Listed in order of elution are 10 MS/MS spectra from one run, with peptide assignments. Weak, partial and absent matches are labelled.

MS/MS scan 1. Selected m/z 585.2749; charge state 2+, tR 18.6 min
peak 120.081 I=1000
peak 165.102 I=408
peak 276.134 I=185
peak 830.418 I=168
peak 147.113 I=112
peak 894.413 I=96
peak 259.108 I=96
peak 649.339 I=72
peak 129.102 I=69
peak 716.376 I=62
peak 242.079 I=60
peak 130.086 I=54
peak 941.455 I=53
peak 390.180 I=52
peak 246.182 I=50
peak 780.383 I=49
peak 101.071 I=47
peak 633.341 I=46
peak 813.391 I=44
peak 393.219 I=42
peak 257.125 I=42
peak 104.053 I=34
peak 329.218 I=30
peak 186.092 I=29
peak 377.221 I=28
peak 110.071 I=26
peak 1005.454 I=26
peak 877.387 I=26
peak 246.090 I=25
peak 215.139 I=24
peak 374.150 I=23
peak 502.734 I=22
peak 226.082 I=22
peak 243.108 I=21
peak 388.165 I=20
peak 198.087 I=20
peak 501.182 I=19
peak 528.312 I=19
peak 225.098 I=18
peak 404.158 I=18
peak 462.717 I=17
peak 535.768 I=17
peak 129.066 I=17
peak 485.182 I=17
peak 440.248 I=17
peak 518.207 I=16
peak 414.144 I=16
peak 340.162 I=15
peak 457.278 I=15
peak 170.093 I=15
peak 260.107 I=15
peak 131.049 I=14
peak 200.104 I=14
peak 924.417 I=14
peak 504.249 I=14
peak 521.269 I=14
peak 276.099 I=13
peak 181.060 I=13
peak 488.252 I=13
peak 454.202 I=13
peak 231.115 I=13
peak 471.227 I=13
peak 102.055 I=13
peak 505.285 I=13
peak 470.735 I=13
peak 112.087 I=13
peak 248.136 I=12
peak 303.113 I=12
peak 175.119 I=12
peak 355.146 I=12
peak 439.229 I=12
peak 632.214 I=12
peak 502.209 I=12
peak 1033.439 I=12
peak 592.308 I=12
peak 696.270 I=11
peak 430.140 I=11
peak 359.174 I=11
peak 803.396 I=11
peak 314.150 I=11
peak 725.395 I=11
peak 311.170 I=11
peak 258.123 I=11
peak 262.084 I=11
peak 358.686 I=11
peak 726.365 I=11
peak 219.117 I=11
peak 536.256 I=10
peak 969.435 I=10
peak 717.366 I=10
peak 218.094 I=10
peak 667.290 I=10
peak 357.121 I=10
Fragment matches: 101.071: imm Q, 104.053: imm M, 120.081: imm F, 129.066: int. GA, 129.102: y1-H2O, 130.086: y1-NH3, 147.113: y1, 200.104: int. AQ, 218.094: int. NM-CO, 243.108: int. QN, 246.090: int. NM, 246.182: y2, 248.136: a2, 257.125: int. GAQ, 258.123: b2-H2O, 259.108: b2-NH3, 260.107: int. MGA, 276.099: int. QM(ox), 276.134: b2, 303.113: int. NMG, 329.218: y3-CH4SO, 374.150: int. QNM, 388.165: int. MGAQ, 390.180: b3, 393.219: y3, 404.158: int. GAQM(ox), 457.278: y4-CH4SO, 504.249: y4-NH3, 521.269: y4, 528.312: y5-CH4SO, 592.308: y5, 649.339: y6, 716.376: y7-CH4SO, 780.383: y7, 830.418: y8-CH4SO, 877.387: y8-NH3, 894.413: y8, 1005.454: y9-NH3
Candidate peptides:
1. FQNMGAQM(ox)VK (more likely than not)
2. FQNM(ox)GAQMVK (less likely)
Protein match: Chaperonin GroEL (groL, A0ABD4KMS5); Position in protein: 66-75

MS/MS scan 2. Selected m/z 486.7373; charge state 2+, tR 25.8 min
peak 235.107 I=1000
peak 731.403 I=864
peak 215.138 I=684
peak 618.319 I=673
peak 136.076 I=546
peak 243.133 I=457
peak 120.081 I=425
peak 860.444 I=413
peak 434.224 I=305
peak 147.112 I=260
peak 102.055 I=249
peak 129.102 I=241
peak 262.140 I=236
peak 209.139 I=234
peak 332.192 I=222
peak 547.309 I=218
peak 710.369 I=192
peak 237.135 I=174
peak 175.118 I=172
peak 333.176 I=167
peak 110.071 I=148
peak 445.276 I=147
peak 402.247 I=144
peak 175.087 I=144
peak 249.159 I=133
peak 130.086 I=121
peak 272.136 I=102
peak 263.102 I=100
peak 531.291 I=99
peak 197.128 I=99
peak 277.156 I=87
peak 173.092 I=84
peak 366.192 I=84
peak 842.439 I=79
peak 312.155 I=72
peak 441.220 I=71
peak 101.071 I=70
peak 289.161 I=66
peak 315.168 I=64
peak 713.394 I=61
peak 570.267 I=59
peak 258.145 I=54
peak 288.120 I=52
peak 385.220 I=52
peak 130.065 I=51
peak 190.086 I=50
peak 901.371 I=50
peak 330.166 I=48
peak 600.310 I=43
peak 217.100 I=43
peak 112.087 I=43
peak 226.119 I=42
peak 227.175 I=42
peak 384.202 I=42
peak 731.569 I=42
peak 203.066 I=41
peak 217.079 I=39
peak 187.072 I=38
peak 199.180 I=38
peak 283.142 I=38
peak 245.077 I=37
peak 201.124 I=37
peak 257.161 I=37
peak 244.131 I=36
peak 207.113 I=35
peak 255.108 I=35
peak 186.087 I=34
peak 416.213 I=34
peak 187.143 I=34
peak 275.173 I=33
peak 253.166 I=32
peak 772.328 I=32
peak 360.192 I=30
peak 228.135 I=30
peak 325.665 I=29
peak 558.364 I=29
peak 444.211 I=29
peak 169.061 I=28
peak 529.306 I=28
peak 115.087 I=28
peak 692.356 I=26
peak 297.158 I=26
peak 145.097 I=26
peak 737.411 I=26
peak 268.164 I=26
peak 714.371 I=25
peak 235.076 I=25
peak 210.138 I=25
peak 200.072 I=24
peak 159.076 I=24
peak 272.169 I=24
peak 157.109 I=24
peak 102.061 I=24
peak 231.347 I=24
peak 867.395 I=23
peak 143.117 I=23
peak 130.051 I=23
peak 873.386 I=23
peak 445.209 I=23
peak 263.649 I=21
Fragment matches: 120.081: imm F, 129.102: y1-H2O, 130.086: y1-NH3, 136.076: imm Y, 147.112: y1, 235.107: a2, 244.131: y2-H2O, 262.140: y2, 263.102: b2, 288.120: int. TAD, 315.168: y3-H2O, 333.176: y3, 416.213: y4-H2O, 434.224: y4, 547.309: y5, 692.356: y6-H2O, 710.369: y6
Candidate peptides:
1. DFYLTADK (almost certain)
PTMs: none; Explained intensity: 34%; Protein match: Uncharacterized protein (EAY07_15810, A0AAW4ALW3); Position in protein: 72-79; Residues the ladder does not order: D1-F2
Likely also present: IEISELNR, charge 2, m/z 487.27; its peaks: 175.118: y1, 243.133: b2, 289.161: y2, 402.247: y3, 531.291: y4, 618.319: y5, 731.403: y6, 860.444: y7

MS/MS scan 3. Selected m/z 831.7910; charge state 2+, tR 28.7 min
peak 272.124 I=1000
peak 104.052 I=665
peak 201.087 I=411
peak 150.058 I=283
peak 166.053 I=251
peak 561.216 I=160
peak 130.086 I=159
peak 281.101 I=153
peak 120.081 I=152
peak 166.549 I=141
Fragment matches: 104.052: imm M, 150.058: y1, 201.087: b2, 272.124: b3, 281.101: y2
Candidate peptides:
1. EAAMPDM(ox)GGMGGM(ox)GGMM (less likely)
2. EAAMPDM(ox)GGM(ox)GGMGGMM (less likely)
3. EAAMPDMGGM(ox)GGM(ox)GGMM (less likely)

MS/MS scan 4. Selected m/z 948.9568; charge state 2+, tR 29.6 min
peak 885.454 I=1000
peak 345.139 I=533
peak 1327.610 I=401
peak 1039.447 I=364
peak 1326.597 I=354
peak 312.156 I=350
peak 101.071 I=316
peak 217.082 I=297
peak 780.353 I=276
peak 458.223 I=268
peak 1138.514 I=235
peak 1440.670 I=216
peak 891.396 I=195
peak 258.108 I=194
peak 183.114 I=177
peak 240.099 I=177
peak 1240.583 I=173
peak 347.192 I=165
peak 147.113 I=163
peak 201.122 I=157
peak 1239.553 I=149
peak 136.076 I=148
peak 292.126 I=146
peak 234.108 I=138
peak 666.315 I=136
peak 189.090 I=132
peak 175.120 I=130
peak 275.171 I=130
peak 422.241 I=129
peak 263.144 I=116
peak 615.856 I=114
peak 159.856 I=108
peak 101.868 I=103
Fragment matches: 101.071: imm Q, 147.113: y1, 183.114: b2-H2O, 201.122: b2, 217.082: int. SE, 240.099: int. EQ-H2O, 258.108: int. EQ, 275.171: y2, 312.156: b3-H2O, 345.139: int. SEQ, 422.241: y3, 458.223: b4, 666.315: y5, 780.353: y6, 891.396: y7-NH3, 1039.447: y8, 1138.514: y9, 1239.553: y10, 1326.597: y11, 1327.610: y11 iso1
Candidate peptides:
1. ISEQLSTVMQNDEFQK (almost certain)
PTMs: none; Explained intensity: 65%; Protein match: Type VI secretion system contractile sheath large subunit (tssC, A0AAW4AG65); Position in protein: 74-89; Residues the ladder does not order: I1-S2, E3-Q4, M9-Q10, D12-E13

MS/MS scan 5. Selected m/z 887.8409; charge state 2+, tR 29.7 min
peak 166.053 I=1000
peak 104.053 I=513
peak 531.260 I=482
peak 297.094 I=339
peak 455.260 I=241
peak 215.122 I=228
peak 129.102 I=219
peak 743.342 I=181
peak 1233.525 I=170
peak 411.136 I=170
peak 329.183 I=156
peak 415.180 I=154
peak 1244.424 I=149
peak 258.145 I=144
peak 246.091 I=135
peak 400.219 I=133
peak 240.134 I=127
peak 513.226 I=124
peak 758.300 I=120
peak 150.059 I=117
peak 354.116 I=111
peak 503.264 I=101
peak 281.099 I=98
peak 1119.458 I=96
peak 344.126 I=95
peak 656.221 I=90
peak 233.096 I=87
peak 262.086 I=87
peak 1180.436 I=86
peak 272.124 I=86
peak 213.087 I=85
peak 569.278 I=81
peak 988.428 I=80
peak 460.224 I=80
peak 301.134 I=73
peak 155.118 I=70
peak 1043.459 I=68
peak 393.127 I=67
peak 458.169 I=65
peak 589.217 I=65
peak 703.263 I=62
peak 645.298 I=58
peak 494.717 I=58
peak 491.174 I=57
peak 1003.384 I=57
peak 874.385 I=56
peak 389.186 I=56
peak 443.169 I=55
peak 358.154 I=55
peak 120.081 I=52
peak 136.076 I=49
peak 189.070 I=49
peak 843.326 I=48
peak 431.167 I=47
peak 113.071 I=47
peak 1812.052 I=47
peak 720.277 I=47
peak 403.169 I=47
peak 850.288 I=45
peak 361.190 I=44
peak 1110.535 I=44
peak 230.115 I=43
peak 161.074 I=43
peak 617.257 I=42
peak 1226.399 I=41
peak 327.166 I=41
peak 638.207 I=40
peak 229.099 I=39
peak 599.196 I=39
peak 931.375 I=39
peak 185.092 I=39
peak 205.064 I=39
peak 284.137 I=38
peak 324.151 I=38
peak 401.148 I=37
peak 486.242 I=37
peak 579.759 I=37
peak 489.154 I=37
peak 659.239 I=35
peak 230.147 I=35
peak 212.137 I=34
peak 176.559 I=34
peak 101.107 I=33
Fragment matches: 101.107: a1, 104.053: imm M, 161.074: int. MG-CO, 166.053: y1, 185.092: int. PD-CO, 189.070: int. MG, 213.087: int. PD, 229.099: int. MP, 230.147: a2, 233.096: y2-CH4SO, 240.134: b2-H2O, 246.091: int. MGG, 258.145: b2, 272.124: int. EAA, 297.094: y2, 329.183: b3, 344.126: int. MPD, 354.116: y3, 393.127: y4-H2O, 400.219: b4, 401.148: int. PDMG, 411.136: y4, 458.169: int. PDMGG, 494.717: b10++, 503.264: a5, 531.260: b5, 599.196: y6, 617.257: b13++, 656.221: y7, 743.342: b7, 874.385: b8, 988.428: b10, 1119.458: b11, 1244.424: y13
Candidate peptides:
1. KEAAMPDMGGMGGMGGMM(ox) (more likely than not)
2. KEAAMPDMGGMGGMGGM(ox)M (less likely)
Protein match: Chaperonin GroEL (groL, A0ABD4KMS5); Position in protein: 527-544

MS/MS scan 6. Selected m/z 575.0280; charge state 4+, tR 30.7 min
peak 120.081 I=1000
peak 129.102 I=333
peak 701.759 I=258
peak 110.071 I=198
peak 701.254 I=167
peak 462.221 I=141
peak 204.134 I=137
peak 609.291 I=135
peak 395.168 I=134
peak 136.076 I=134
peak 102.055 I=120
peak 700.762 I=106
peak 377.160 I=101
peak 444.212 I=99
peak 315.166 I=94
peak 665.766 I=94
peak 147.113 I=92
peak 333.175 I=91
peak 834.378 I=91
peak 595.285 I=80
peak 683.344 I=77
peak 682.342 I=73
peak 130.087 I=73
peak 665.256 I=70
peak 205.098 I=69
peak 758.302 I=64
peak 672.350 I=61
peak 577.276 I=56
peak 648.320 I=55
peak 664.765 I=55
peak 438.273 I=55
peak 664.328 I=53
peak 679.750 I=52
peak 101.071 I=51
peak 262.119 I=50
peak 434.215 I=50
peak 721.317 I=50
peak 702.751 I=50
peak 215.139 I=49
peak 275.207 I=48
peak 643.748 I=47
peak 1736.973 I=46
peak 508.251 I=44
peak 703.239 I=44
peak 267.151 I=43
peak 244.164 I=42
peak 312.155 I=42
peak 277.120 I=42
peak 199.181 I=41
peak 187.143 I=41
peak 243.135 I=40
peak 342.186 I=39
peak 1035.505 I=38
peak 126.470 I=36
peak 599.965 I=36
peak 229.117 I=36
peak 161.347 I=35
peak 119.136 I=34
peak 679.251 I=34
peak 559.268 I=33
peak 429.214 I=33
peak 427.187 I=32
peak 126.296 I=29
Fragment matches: 101.071: imm Q, 102.055: a1, 110.071: imm H, 120.081: imm F, 129.102: y1-H2O, 130.087: y1-NH3, 147.113: y1, 204.134: y2, 277.120: int. FE, 315.166: y3-H2O, 333.175: y3, 377.160: b3-H2O, 395.168: b3, 427.187: y7-H2O++, 434.215: int. PAHQ, 444.212: y4-H2O, 462.221: y4, 508.251: b4, 577.276: b5-H2O, 595.285: b5, 609.291: y5
Candidate peptides:
1. EQHISIPAHQVDADFFEEGK (highly likely)
PTMs: none; Explained intensity: 55%; Residues the ladder does not order: E1-H3, I6-F15

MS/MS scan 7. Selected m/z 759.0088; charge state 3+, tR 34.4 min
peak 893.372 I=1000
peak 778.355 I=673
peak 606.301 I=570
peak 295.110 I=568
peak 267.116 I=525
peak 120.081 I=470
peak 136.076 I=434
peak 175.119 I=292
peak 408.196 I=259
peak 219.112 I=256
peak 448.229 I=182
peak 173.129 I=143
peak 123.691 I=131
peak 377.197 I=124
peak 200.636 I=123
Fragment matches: 120.081: imm F, 136.076: imm Y, 175.119: y1, 267.116: a2, 295.110: b2, 377.197: y3, 408.196: b3, 448.229: y4, 606.301: y6, 778.355: y8, 893.372: y9
Candidate peptides:
1. YMLVDGQGNFGSIDGDSAAAMR (highly likely)
PTMs: none; Explained intensity: 89%; Protein match: DNA gyrase subunit A (gyrA, A0ABR9Z2P9); Position in protein: 100-121; Residues the ladder does not order: Y1-M2, V4-I13, G15-D16, S17-A18, A20-M21

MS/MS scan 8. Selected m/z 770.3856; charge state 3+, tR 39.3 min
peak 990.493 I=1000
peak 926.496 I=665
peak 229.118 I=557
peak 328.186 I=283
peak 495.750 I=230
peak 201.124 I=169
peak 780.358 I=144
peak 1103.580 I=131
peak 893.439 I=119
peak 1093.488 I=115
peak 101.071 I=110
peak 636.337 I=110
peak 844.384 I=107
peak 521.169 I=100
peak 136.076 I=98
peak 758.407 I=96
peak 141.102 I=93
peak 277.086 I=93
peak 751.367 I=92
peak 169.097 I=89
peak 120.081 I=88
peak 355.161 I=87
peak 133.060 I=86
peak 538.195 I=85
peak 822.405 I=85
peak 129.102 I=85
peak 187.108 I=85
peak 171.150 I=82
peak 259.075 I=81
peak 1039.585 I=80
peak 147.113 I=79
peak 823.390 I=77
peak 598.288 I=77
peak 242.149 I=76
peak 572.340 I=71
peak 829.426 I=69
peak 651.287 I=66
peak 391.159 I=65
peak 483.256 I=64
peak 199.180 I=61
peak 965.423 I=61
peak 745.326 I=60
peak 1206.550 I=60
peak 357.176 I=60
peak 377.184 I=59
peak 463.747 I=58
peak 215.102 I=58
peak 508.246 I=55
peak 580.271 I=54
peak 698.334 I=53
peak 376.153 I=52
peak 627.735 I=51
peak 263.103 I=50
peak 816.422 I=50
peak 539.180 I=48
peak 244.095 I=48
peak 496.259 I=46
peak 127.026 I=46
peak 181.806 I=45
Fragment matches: 101.071: imm Q, 120.081: imm F, 129.102: y1-H2O, 141.102: int. PA-CO, 147.113: y1, 169.097: int. PA, 187.108: int. DV-CO, 201.124: a2, 215.102: int. DV, 229.118: b2, 242.149: int. QL, 244.095: int. DQ, 259.075: int. EM(ox)-H2O, 263.103: int. FD, 277.086: int. EM(ox), 328.186: b3, 355.161: int. PAAD, 357.176: int. DQL, 376.153: int. VEM(ox), 391.159: int. FDQ, 483.256: int. PAADK, 495.750: y9++, 508.246: y4, 538.195: int. M(ox)FDQ, 539.180: int. EM(ox)FD, 572.340: y5-CH4SO, 636.337: y5, 751.367: y6, 758.407: y7-CH4SO, 822.405: y7, 893.439: y8, 926.496: y9-CH4SO, 965.423: b8, 990.493: y9, 1039.585: y10-CH4SO, 1093.488: b9, 1103.580: y10
Candidate peptides:
1. IDVVEM(ox)FDQLIPAADKDM(ox)VK (almost certain)
PTMs: oxidation on M6 and oxidation on M18; Explained intensity: 78%; Protein match: Dihydrolipoyl dehydrogenase (lpdA, A0A191W1L6); Position in protein: 201-220; Residues the ladder does not order: I1-D2, V4-D8, D17-V19

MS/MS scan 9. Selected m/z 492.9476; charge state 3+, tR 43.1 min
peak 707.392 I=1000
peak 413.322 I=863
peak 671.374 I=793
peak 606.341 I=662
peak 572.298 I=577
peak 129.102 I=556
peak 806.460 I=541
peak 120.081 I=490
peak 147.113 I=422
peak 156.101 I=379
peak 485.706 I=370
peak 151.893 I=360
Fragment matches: 129.102: y1-H2O, 147.113: y1, 572.298: b5, 606.341: y6, 671.374: b6, 707.392: y7, 806.460: y8
Candidate peptides:
1. SKQDLVVTGTTSIK (highly likely)
PTMs: none; Explained intensity: 65%; Residues the ladder does not order: S1-L5, G9-I13

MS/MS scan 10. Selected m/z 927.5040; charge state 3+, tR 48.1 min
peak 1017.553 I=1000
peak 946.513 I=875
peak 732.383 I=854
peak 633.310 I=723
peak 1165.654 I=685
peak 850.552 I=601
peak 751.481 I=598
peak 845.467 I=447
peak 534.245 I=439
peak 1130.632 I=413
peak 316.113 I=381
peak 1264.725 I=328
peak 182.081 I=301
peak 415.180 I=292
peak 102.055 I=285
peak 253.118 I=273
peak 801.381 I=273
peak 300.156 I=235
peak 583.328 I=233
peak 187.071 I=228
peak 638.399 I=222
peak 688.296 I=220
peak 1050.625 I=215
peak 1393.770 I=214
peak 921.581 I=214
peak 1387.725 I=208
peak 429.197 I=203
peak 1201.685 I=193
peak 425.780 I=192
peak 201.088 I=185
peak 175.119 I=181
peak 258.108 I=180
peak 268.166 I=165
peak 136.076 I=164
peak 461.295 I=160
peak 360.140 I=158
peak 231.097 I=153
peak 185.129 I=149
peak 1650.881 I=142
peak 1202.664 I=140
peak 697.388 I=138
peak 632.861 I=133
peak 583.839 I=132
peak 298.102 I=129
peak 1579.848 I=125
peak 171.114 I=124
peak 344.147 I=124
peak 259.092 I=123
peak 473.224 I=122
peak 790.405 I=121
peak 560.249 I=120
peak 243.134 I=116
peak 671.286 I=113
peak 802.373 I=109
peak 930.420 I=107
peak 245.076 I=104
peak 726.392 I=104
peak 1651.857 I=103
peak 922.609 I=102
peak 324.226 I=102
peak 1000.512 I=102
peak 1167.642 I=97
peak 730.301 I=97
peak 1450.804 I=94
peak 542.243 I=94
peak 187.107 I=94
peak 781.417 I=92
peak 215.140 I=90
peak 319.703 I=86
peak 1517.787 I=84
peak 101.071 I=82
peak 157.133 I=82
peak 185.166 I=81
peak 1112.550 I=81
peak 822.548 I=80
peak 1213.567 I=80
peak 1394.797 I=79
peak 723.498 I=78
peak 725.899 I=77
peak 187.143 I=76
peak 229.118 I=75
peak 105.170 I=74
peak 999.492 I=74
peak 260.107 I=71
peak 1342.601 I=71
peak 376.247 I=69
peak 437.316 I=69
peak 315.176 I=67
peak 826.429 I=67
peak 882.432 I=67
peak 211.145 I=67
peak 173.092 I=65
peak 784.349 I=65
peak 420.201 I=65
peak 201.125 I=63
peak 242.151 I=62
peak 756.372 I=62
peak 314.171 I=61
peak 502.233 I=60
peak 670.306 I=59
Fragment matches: 102.055: imm E, 157.133: int. AL-CO, 171.114: int. VA, 173.092: int. AT, 175.119: y1, 185.129: int. AL, 187.071: int. EG, 187.143: int. TL-CO, 201.088: int. AE, 201.125: int. VE-CO, 211.145: int. PL, 215.140: int. TL, 229.118: int. VE, 245.076: int. ED, 258.108: int. GEA, 298.102: int. AED-H2O, 300.156: int. VAE, 314.171: int. EAL, 315.176: b3, 316.113: int. AED, 319.703: b6++, 324.226: int. PLL, 344.147: int. EDV, 376.247: b7++, 415.180: int. VAED, 420.201: y3, 425.780: b8++, 461.295: b9++, 534.245: y4, 583.328: b11++, 632.861: b12++, 633.310: y5, 638.399: b6, 697.388: b13++, 725.899: b14++, 732.383: y6, 751.481: b7, 781.417: b15-H2O++, 845.467: y7, 850.552: b8, 921.581: b9, 946.513: y8, 1000.512: y9-NH3, 1017.553: y9, 1050.625: b10, 1130.632: y10, 1165.654: b11, 1201.685: y11, 1264.725: b12, 1387.725: y13, 1393.770: b13, 1450.804: b14, 1579.848: b15, 1650.881: b16
Candidate peptides:
1. ASRPLLIVAEDVEGEALATLVVNNMR (almost certain)
PTMs: none; Explained intensity: 72%; Residues the ladder does not order: A1-R3, P4-L6, N24-M25

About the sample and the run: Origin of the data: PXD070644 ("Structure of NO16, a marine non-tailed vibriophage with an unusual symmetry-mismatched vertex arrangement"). Species in the dataset: Vibrio anguillarum and Elsinorevirus NO16. Experimental condition: material: SDS-PAGE gel band (60 kDa) of purified phage preparation; extract: in-gel trypsin digestion. Proteolytic enzyme: trypsin. Fragmentation: HCD; instrument: Orbitrap Exploris 240.